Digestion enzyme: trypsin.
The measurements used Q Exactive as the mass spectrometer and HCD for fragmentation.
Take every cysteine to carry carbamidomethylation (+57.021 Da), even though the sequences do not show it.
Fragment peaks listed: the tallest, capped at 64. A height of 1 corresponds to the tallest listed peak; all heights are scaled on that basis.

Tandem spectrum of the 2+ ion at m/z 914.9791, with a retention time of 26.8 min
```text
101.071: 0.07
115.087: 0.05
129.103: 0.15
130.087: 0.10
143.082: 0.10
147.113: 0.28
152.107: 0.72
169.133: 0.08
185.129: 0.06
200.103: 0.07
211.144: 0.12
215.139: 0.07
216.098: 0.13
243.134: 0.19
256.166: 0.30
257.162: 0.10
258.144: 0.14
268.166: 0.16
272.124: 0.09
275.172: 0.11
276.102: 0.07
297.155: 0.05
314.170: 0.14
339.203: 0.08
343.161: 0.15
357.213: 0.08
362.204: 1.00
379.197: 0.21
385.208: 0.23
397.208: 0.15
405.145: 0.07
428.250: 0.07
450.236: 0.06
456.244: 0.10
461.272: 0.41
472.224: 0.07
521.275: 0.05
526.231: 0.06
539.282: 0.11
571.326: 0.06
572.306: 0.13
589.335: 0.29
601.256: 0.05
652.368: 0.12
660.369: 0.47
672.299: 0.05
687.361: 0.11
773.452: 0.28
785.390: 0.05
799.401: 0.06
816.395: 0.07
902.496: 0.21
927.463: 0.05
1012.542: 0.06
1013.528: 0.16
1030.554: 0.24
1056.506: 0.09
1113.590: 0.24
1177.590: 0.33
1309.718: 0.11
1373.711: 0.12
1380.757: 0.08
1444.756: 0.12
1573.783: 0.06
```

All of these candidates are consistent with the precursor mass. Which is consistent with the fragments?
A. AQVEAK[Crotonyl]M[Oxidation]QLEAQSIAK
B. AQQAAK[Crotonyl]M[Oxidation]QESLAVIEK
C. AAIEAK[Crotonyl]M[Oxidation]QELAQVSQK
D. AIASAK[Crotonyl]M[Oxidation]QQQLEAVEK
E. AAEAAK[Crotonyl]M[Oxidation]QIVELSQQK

C = AAIEAK[Crotonyl]M[Oxidation]QELAQVSQK.

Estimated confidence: 0.99
Fragment assignments: Q immonium at 101.071, a2 at 115.087, y1-H2O at 129.103, y1-NH3 at 130.087, b2 at 143.082, y1 at 147.113, internal AI at 185.129, internal AQ at 200.103, internal IE-CO at 215.139, internal SQ at 216.098, internal IE at 243.134, b3 at 256.166, y2-H2O at 257.162, y2-NH3 at 258.144, internal AK[Crotonyl] at 268.166, y2 at 275.172, internal M[Oxidation]Q at 276.102, internal AIE at 314.170, a4 at 357.213, y3 at 362.204, internal EAK[Crotonyl]-H2O at 379.197, b4 at 385.208, internal EAK[Crotonyl] at 397.208, internal M[Oxidation]QE at 405.145, a5 at 428.250, b5 at 456.244, y4 at 461.272, internal K[Crotonyl]M[Oxidation]Q at 472.224, y5-H2O at 571.326, y5-NH3 at 572.306, y5 at 589.335, b6 at 652.368, y6 at 660.369, y11²⁺ at 687.361, y7 at 773.452, b7 at 799.401, y8 at 902.496, b8 at 927.463, y9-H2O at 1012.542, y9-NH3 at 1013.528, y9 at 1030.554, b9 at 1056.506, y10-CH4SO at 1113.590, y10 at 1177.590, y11-CH4SO at 1309.718, y11 at 1373.711, y12-CH4SO at 1380.757, y12 at 1444.756, y13 at 1573.783